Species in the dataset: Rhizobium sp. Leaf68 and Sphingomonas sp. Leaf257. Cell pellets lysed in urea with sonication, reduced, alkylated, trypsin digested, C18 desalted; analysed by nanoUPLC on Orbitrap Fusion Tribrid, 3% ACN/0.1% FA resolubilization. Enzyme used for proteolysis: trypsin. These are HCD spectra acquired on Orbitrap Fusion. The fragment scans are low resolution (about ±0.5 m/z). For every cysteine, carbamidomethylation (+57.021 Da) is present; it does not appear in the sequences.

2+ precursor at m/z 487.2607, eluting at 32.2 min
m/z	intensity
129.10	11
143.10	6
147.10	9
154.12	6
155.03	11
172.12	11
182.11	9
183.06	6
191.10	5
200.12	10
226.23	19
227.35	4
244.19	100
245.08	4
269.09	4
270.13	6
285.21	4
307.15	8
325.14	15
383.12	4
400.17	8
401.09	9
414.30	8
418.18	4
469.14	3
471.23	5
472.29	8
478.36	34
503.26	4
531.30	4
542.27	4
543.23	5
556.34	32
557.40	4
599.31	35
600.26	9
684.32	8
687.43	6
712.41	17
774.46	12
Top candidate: QASMAAGIPK (0.99)
PTMs: none | Calculated mass: 972.5063 Da | Precursor error: +0.6 ppm | Intensity explained: 79% | Bond coverage: 6 of 9 | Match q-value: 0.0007 | Measured neutral mass: 972.507 Da | Residues the ladder does not order: Q1-A2, G7-I8
Explained peaks: 147.10 = y1; 244.19 = y2; 414.30 = y4; 556.34 = y6; 687.43 = y7; 774.46 = y8; 200.12 = b2; 418.18 = b4; 129.10 = y1-H2O; 226.23 = y2-H2O; 182.11 = b2-H2O; 269.09 = b3-H2O; 270.13 = b3-NH3; 400.17 = b4-H2O; 401.09 = b4-NH3; 471.23 = b5-H2O; 472.29 = b5-NH3; 542.27 = b6-H2O; 543.23 = b6-NH3; 599.31 = b7-H2O; 712.41 = b8-H2O; 172.12 = a2; 478.36 = precursor-H2O 2+; 557.40 = y6 isotope